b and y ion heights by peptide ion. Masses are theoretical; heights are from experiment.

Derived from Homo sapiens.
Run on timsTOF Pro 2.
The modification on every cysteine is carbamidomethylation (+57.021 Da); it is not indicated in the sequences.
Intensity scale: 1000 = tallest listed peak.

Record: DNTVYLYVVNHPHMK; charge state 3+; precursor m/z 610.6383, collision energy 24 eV
[
230.08 342 (b2)
331.12 403 (b3)
430.19 196 (b4)
512.26 382 (y4)
562.79 432 (y9++)
619.33 281 (y10++)
649.32 323 (y5)
700.86 1000 (y11++)
706.34 286 (b6)
750.40 589 (y12++)
763.37 286 (y6)
800.92 323 (y13++)
862.44 175 (y7)
]

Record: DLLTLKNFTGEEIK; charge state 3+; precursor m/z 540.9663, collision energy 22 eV
[
229.12 209 (b2)
342.20 199 (b3)
443.25 299 (b4)
469.23 126 (y8++)
523.80 357 (b9++)
533.28 302 (y9++)
552.31 374 (b10++)
575.30 203 (y5)
589.82 234 (y10++)
640.35 631 (y11++)
676.35 116 (y6)
696.89 1000 (y12++)
798.47 60 (b7)
937.46 188 (y8)
945.54 214 (b8)
]

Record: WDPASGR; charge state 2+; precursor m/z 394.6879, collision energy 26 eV
[
232.14 486 (y2)
319.17 336 (y3)
390.21 562 (y4)
487.26 1000 (y5)
602.29 202 (y6)
]